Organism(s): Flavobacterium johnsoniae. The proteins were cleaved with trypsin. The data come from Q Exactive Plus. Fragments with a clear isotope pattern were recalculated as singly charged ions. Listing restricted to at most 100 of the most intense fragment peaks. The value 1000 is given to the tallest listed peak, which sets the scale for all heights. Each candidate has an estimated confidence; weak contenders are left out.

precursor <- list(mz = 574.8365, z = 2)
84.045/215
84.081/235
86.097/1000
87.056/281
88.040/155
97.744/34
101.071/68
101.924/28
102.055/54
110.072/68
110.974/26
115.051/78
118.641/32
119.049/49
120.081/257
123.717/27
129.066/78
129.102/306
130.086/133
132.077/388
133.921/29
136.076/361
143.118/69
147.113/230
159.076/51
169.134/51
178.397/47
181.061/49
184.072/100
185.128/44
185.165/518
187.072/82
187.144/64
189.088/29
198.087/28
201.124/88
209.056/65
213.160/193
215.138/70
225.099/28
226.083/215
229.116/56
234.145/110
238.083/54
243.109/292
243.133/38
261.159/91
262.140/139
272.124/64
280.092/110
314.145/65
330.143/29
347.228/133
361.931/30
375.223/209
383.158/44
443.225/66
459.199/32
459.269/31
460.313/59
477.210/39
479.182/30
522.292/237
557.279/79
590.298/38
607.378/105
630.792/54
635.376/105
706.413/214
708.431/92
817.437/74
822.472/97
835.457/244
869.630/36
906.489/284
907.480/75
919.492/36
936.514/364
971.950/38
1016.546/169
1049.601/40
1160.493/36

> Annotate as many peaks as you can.
84.081 → immonium K-NH3
86.097 → immonium L/I
87.056 → immonium N
120.081 → immonium F
129.102 → y1-H2O
130.086 → y1-NH3
147.113 → y1
185.165 → a2
213.160 → b2
234.145 → y2
330.143 → internal-NNT
347.228 → y3
443.225 → internal-LNNT
460.313 → y4
477.210 → internal-NNTF
607.378 → y5
708.431 → y6
822.472 → y7
919.492 → y8-NH3
936.514 → y8
1049.601 → y9

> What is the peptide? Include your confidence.
VLNNTFIISK
Confidence in the match: 99%

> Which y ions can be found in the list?
y1, y2, y3, y4, y5, y6, y7, y8 and y9.

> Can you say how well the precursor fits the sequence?
Calculation gives m/z 574.8373, hence an error of -1.4 ppm.